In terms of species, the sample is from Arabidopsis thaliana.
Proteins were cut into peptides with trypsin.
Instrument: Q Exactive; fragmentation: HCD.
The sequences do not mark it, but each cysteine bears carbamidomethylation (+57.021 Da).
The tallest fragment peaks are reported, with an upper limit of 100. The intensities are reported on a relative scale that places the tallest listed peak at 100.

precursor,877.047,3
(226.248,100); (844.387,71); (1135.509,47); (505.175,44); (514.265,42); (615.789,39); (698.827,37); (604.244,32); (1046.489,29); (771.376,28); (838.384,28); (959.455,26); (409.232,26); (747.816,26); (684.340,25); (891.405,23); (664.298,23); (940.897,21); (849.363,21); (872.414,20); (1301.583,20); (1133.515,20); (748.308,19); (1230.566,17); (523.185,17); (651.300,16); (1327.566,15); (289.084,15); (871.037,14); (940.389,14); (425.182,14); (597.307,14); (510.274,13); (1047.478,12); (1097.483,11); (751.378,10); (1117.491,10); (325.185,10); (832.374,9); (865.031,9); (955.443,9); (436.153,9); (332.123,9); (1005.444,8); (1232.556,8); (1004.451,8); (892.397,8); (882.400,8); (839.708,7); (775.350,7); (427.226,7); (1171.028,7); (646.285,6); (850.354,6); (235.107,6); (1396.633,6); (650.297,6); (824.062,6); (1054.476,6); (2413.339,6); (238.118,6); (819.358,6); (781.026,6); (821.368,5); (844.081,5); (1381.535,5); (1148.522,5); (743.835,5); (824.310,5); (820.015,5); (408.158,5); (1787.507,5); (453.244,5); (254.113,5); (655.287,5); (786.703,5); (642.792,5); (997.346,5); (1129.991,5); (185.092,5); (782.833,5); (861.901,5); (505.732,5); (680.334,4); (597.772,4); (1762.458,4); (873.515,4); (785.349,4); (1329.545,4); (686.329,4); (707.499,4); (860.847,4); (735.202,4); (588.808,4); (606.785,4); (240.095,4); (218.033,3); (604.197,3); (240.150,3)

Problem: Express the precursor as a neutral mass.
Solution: 2628.119 Da, calculated as (m/z − 1.00728) × 3.

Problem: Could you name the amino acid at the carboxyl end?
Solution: Arginine, written R.

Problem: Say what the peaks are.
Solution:
y3	409.232
y4	510.274
y5	597.307
y6	684.340
y7	771.376
y8	872.414
y9	959.455
y10	1046.489
y11	1133.515
y12	1230.566
y12²⁺	615.789
y14²⁺	747.816
y19²⁺	940.389
y20²⁺	1004.451
y22²⁺	1097.483
y23²⁺	1171.028
y24³⁺	819.358
b2	289.084
b3	436.153
b4	523.185
b11	1135.509
b12	1232.556
y12-H2O²⁺	606.785
y13-H3PO4²⁺	650.297
y14-H3PO4	1396.633
y14-H3PO4²⁺	698.827
y19-H3PO4²⁺	891.405
y20-H3PO4²⁺	955.443
b4-H2O	505.175
b5-H2O	604.244
b11-H2O	1117.491
b13-H3PO4	1301.583
b13-H2O	1381.535
b13-H3PO4²⁺	651.300
a3	408.158
parent-H3PO4³⁺	844.387
parent-H2O³⁺	871.037
int. PS	185.092
int. FS	235.107
y19²⁺ isotope	940.897

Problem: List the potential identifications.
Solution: [+42.0106]-MDFSVKPSGGSPS[+79.9663]PSSSTSSSTPHR (prob. 99%)